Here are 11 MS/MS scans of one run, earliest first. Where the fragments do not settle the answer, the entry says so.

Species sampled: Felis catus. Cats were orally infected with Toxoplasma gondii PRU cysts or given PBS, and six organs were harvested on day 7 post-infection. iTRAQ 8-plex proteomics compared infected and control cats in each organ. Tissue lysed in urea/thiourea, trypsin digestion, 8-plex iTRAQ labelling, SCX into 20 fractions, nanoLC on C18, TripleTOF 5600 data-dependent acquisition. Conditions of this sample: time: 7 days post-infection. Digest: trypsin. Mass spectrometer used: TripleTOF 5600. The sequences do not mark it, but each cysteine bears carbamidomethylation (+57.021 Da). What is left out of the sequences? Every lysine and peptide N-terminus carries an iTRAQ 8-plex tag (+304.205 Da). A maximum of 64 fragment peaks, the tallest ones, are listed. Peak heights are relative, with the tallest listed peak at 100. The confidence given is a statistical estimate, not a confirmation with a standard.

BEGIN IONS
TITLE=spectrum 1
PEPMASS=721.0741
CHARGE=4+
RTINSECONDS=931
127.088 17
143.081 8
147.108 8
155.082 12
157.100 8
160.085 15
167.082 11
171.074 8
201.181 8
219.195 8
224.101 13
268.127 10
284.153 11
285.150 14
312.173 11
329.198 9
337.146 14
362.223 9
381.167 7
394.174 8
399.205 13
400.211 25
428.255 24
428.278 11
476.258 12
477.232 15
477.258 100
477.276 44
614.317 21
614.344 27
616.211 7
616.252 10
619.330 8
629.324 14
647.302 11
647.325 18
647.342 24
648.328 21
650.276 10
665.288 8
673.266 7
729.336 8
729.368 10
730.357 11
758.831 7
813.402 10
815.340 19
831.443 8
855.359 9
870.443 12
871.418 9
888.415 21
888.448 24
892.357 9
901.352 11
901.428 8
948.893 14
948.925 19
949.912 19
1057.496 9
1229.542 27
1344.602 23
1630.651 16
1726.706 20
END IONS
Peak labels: -
Best hit: none found
Observed mass: 2880.267 Da

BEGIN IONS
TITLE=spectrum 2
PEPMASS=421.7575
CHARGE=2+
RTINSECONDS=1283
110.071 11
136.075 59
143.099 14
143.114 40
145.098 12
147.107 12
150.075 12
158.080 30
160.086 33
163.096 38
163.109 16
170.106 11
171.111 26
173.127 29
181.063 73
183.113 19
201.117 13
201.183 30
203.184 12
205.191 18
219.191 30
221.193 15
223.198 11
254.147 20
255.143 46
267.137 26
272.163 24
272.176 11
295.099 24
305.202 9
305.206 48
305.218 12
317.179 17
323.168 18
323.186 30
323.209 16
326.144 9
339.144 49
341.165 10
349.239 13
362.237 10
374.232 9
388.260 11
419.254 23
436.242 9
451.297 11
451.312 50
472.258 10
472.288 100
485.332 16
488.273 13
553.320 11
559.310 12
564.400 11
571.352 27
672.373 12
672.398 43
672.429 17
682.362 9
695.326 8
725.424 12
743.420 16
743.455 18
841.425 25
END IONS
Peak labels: -
Best hit: no peptide assigned
Observed mass: 841.500 Da

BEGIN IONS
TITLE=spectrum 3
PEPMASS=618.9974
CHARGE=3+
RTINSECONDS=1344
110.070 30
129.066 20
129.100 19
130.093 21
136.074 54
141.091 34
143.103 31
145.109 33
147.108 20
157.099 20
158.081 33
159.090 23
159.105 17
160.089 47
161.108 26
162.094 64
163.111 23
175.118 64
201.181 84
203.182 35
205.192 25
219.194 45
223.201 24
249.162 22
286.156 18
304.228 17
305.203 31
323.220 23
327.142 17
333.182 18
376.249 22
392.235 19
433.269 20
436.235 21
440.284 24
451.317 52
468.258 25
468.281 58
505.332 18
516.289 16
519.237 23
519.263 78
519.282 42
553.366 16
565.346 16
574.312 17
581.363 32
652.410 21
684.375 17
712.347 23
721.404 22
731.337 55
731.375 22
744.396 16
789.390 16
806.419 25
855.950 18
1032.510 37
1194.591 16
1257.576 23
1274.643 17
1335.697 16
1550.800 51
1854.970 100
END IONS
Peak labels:
m/z 136.074: immonium Y
m/z 159.090: immonium W
m/z 175.118: y1
m/z 440.284: a1
m/z 468.281: b1
m/z 519.263: y4
m/z 553.366: a2
m/z 581.363: b2
m/z 652.410: b3
m/z 721.404: b4-H2O
m/z 731.337: y6
m/z 1257.576: y11-NH3
m/z 1274.643: y11
Best hit: YIASTQRPDGTWR
ID confidence: doubtful, 35%
Alternative assignments: something else (leaning, 65%)
Observed mass: 1853.970 Da

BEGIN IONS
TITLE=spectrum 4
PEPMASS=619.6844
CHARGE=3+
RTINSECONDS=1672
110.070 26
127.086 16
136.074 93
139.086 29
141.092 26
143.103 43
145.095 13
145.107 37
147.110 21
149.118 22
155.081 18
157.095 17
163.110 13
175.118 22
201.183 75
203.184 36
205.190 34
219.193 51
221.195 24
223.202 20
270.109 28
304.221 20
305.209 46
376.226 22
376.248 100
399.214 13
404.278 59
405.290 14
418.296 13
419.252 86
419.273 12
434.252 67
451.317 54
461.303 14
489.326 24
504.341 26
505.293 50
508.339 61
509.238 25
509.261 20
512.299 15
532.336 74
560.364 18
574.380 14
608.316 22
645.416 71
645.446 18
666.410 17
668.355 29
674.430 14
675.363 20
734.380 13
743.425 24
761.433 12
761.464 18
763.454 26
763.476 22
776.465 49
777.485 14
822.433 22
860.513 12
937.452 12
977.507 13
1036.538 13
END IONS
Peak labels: -
Best hit: none found
Observed mass: 1856.031 Da

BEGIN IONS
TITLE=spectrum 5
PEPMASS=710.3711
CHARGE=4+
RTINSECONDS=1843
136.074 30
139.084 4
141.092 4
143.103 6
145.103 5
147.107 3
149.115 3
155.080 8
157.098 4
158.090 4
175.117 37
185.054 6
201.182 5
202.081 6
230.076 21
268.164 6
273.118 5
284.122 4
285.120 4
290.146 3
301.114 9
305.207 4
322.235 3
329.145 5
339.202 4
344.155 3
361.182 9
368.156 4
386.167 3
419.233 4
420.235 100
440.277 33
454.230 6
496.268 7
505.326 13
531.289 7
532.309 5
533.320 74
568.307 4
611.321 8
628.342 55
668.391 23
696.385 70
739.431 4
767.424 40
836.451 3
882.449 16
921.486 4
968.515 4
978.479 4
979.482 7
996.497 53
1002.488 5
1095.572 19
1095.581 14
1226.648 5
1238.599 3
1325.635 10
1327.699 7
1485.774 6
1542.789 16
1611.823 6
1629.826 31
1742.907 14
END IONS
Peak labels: -
Best hit: no peptide assigned
Observed mass: 2837.455 Da

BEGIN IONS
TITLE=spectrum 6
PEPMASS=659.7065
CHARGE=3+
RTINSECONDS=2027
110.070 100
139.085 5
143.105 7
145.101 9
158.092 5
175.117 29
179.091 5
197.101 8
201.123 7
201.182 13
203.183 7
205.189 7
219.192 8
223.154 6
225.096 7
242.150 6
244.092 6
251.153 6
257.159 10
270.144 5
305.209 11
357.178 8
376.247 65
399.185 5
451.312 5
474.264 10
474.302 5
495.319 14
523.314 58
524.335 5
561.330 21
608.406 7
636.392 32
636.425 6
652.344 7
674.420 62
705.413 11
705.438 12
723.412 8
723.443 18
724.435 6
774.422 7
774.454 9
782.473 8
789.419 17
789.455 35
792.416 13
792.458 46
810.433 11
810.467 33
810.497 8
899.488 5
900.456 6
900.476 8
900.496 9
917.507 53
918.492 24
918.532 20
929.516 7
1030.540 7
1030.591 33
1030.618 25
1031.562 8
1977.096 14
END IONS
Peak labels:
m/z 110.070: immonium H
m/z 158.092: y1-NH3
m/z 175.117: y1
m/z 197.101: internal SH-CO
m/z 201.123: internal LS
m/z 225.096: internal SH
m/z 242.150: internal LQ
m/z 244.092: internal QD
m/z 257.159: y2-NH3
m/z 305.209: cleaved tag
m/z 357.178: internal LQD
m/z 376.247: b1
m/z 474.264: b6++
m/z 474.302: y4
m/z 495.319: a2
m/z 523.314: b2
m/z 561.330: y5
m/z 608.406: a3
m/z 636.392: b3
m/z 652.344: b9++
m/z 674.420: y6
m/z 705.413: b4-H2O
m/z 723.443: b4
m/z 782.473: a5
m/z 789.455: y7
m/z 792.416: y14-H2O++
m/z 792.458: b5-H2O
m/z 810.467: b5
m/z 899.488: y8-H2O
m/z 900.476: y8-NH3
m/z 917.507: y8
m/z 929.516: b6-H2O
m/z 1030.591: y9
m/z 1977.096: prec
Best hit: AFLSSHLQDLSTVVR
ID confidence: confident, 99%
Taxon: Felis catus | Observed mass: 1976.098 Da

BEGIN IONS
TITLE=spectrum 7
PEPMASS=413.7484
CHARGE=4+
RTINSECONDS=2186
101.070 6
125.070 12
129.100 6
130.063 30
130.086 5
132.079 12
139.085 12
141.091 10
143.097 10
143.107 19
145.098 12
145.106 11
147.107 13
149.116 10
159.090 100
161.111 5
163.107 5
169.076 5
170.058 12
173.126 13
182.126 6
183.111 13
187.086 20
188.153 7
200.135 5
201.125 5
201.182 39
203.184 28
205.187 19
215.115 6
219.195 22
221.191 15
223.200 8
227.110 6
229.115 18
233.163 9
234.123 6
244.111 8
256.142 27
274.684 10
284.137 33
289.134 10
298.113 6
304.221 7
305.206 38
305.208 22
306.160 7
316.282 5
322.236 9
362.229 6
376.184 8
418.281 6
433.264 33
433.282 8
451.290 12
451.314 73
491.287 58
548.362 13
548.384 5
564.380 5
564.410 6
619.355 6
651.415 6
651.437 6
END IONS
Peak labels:
m/z 101.070: immonium Q
m/z 159.090: immonium W
m/z 451.314: y1
m/z 491.287: b1
m/z 564.410: y2
m/z 651.437: y3
Best hit: WPWQVSLK
ID confidence: fairly confident, 95%
Observed mass: 1650.964 Da

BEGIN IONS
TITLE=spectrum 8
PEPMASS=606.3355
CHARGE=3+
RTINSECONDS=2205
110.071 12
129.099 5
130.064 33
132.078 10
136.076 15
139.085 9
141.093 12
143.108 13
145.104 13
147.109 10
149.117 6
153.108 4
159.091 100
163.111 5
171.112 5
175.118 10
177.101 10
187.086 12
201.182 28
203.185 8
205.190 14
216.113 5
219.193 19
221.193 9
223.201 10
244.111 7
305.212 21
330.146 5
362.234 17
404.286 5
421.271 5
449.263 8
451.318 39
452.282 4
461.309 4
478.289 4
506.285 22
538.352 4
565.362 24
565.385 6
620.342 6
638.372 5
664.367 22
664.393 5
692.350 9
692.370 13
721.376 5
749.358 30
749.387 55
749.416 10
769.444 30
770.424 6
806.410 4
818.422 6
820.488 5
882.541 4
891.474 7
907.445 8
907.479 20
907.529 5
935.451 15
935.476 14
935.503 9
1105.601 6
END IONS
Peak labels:
m/z 110.071: immonium H
m/z 175.118: y1
m/z 305.212: cleaved tag
m/z 506.285: y8++
m/z 692.370: y12++
m/z 769.444: y6
m/z 806.410: b5
m/z 882.541: y7
m/z 935.451: b6
Best hit: EGESVELHITRSR
ID confidence: tentative, 40%
Alternative assignments: FLFGLLNTERM[+15.9949]R (doubtful, 5%); something else (tentative, 55%)
Observed mass: 1815.985 Da

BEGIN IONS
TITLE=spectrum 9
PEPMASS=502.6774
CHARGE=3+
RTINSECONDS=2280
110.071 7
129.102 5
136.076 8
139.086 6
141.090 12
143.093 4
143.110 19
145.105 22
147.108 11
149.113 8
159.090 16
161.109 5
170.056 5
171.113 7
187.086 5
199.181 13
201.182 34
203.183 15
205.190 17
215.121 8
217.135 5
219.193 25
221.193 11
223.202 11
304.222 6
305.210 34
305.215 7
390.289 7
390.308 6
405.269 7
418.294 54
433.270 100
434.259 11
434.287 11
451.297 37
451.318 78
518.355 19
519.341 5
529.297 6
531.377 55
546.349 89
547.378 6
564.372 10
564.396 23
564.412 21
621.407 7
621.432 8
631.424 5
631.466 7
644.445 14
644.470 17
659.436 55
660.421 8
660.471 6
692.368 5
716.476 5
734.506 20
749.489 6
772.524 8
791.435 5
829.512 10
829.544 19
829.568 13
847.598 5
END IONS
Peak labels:
m/z 171.113: internal IG
m/z 305.210: cleaved tag
m/z 433.270: b1
m/z 434.287: y1-NH3
m/z 451.318: y1
m/z 518.355: a2
m/z 546.349: b2
m/z 547.378: y2-NH3
m/z 564.396: y2
m/z 659.436: b3
m/z 734.506: y4
m/z 772.524: b4
m/z 829.544: b5
m/z 847.598: y5
Best hit: QLLIGLLK
ID confidence: confident, 99%
Taxon: Felis catus | Observed mass: 1505.010 Da

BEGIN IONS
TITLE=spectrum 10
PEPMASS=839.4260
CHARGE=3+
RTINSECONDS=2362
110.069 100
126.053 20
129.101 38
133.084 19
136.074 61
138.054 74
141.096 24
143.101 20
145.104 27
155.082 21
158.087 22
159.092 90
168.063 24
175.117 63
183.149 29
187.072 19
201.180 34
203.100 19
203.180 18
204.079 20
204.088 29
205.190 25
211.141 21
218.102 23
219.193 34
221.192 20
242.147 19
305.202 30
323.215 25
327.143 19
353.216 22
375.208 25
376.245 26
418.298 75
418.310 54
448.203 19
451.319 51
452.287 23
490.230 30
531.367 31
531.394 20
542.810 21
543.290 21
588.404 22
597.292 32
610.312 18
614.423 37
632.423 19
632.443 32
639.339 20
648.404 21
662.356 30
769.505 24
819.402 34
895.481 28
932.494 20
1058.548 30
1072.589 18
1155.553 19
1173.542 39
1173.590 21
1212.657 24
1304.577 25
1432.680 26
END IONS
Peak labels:
m/z 110.069: immonium H
m/z 136.074: immonium Y
m/z 159.092: immonium W
m/z 175.117: y1
m/z 376.245: b4-H2O++
m/z 418.298: b1
m/z 531.367: b2
m/z 542.810: b6++
m/z 597.292: y5
m/z 614.423: b3-H2O
m/z 632.423: b3
m/z 1155.553: y10-H2O
m/z 1173.542: y10
m/z 1212.657: b7
m/z 1304.577: y11
Best hit: LLTHWEQMDYGLQFTSSR
ID confidence: leaning, 75%
Alternative assignments: something else (doubtful, 25%)
Observed mass: 2515.256 Da

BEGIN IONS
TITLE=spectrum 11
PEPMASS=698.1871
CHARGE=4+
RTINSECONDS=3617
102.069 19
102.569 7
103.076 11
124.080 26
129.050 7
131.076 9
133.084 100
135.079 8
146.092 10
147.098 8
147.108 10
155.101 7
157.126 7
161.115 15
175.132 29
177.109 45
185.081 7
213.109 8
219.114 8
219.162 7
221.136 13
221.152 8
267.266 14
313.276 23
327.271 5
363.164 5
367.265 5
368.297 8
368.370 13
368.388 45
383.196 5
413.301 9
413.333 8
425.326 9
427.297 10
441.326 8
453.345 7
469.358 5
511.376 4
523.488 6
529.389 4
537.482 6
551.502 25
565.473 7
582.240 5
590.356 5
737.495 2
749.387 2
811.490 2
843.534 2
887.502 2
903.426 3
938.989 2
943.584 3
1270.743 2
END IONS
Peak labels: -
Best hit: no peptide assigned
Observed mass: 2788.719 Da